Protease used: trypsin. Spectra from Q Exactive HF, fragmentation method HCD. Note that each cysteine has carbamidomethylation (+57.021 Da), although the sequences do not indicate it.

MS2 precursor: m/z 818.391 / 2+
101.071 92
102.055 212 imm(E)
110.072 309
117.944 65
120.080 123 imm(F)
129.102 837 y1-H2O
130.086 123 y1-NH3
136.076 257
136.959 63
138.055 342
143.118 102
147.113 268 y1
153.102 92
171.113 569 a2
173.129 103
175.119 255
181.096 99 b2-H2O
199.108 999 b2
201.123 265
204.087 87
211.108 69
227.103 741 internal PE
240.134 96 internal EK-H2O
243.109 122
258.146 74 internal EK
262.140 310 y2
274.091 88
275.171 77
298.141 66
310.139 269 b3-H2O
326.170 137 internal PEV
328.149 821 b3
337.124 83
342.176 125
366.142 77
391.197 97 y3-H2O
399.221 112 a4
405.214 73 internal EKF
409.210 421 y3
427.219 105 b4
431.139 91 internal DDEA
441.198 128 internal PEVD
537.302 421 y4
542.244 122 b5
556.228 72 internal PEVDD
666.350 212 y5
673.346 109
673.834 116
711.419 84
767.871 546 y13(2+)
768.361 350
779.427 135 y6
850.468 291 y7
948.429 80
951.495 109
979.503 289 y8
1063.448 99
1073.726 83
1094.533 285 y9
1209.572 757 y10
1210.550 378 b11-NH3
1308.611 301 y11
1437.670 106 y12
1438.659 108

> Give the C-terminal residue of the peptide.
K (lysine).

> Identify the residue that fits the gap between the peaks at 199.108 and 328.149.
It works out to 129.041, which fits glutamate (E) (residue mass 129.043).

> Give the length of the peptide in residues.
Peptide length = 14 residues.

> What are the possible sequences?
TPEVDDEALEKFDK (99%)

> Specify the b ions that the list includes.
b2, b3, b4 and b5.

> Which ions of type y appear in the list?
y1, y2, y3, y4, y5, y6, y7, y8, y9, y10, y11, y12 and y13.

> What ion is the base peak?
m/z 199.108 is identified as b2, representing the first 2 residues (TP), charge 1+.

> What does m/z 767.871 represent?
That peak, m/z 767.871, is y13(2+): the last 13 residues (PEVDDEALEKFDK), charge 2+.